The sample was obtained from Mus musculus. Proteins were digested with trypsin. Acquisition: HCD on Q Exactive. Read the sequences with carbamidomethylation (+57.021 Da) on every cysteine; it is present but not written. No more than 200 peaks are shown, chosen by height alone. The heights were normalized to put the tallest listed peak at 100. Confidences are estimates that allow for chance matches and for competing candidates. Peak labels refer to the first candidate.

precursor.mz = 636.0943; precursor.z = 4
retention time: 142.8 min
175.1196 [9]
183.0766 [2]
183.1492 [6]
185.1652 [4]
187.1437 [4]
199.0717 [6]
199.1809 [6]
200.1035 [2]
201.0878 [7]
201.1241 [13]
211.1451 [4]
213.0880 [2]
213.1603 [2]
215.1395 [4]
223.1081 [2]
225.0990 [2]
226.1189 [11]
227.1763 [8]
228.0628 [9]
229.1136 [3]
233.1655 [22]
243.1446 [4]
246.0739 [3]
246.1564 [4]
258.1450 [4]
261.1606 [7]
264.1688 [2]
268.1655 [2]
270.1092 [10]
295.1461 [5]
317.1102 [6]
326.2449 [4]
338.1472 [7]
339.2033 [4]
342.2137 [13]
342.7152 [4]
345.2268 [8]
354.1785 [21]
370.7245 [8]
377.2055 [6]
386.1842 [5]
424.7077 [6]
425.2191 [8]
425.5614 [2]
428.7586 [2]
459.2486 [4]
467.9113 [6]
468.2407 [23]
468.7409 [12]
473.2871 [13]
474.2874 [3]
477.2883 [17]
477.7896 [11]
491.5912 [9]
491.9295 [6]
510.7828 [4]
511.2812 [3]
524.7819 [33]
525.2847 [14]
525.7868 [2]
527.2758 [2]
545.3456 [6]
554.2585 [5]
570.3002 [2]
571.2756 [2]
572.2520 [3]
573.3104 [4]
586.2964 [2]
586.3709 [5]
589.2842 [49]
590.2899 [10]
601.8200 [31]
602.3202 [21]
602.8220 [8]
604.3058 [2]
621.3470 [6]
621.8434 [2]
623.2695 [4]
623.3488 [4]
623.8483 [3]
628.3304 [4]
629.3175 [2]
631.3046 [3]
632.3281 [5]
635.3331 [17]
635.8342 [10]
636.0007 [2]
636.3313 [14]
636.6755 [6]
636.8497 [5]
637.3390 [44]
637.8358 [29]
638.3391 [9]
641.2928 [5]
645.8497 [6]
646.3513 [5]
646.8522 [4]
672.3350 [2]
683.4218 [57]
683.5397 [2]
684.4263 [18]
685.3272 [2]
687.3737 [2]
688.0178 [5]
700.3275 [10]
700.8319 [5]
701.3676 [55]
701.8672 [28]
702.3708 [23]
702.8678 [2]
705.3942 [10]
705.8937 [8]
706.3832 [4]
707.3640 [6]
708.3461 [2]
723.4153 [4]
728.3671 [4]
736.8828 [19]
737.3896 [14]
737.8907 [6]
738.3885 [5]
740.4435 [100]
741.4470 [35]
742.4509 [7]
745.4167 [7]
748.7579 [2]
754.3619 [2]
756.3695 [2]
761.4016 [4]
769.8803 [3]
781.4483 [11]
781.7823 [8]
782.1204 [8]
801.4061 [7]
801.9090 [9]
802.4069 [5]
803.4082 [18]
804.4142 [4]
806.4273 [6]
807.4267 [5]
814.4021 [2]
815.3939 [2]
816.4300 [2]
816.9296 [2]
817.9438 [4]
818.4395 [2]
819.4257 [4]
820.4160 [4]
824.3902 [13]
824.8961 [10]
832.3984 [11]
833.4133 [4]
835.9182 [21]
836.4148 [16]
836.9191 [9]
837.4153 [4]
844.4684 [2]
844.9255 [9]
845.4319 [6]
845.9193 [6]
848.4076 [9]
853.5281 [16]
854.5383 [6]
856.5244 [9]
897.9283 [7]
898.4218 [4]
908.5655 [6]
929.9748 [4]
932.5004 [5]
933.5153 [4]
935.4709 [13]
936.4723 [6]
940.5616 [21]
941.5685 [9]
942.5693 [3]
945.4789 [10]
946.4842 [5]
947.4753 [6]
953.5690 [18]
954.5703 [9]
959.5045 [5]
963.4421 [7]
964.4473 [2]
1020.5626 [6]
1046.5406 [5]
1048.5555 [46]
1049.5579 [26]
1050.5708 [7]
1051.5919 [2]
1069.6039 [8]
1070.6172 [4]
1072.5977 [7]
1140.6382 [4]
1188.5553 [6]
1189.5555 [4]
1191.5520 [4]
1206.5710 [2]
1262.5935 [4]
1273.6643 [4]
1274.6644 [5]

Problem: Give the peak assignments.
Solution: 175.1196: y1 +R | 246.1564: y2 +A | 345.2268: y3 +V | 473.2871: y4 +Q | 586.3709: y5 +L | 683.4218: y6 +P | 342.2137: y6^2 | 740.4435: y7 +G | 370.7245: y7^2 | 853.5281: y8 +L | 940.5616: y9 +S | 1069.6039: y10 +E | 1140.6382: y11 +A | 621.8434: y24^4 | 229.1136: b5^2 | 570.3002: b6 +I | 707.3640: b7 +H | 354.1785: b7^2 | 806.4273: b8 +V | 935.4709: b9 +E | 468.2407: b9^2 | 1048.5555: b10 +I | 524.7819: b10^2 | 573.3104: b11^2 +P | 601.8200: b12^2 +G | 1273.6643: b13 +A | 701.3676: b14^2 +Q | 467.9113: b14^3 | 736.8828: b15^2 +A | 491.5912: b15^3 | 801.4061: b16^2 +E | 844.9255: b17^2 +S | 929.9748: b19^2 +LG | 723.4153: y7-NH3 | 1051.5919: y10-H2O | 628.3304: b13-H2O^2 | 728.3671: b15-NH3^2 | 835.9182: b17-H2O^2 | 1020.5626: a10 | 183.0766: int(AE-H2O) | 183.1492: int(IP-CO) | 200.1035: int(AQ) | 201.0878: int(AE) | 201.1241: int(SL) | 211.1451: int(IP) | 226.1189: int(PGA) | 258.1450: int(SLG) | 268.1655: int(IPG) | 339.2033: int(PLQ) | 554.2585: int(PGAQAE) | 342.7152: y6^2 13C | 468.7409: b9^2 13C | 474.2874: y4 13C | 491.9295: b15^3 13C | 525.2847: b10^2 13C | 525.7868: b10^2 13C2 | 602.3202: b12^2 13C | 602.8220: b12^2 13C2 | 684.4263: y6 13C | 701.8672: b14^2 13C | 702.3708: b14^2 13C2 | 702.8678: b14^2 13C3 | 737.3896: b15^2 13C | 737.8907: b15^2 13C2 | 738.3885: b15^2 13C3 | 741.4470: y7 13C | 742.4509: y7 13C2 | 801.9090: b16^2 13C | 802.4069: b16^2 13C2 | 807.4267: b8 13C | 836.4148: b17-H2O^2 13C | 836.9191: b17-H2O^2 13C2 | 837.4153: b17-H2O^2 13C3 | 845.4319: b17^2 13C | 854.5383: y8 13C | 936.4723: b9 13C | 941.5685: y9 13C | 942.5693: y9 13C2 | 1049.5579: b10 13C | 1274.6644: b13 13C

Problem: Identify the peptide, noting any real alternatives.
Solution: GADRGIHVEIPGAQAESLGPLQVAR
Assignment confidence: 99%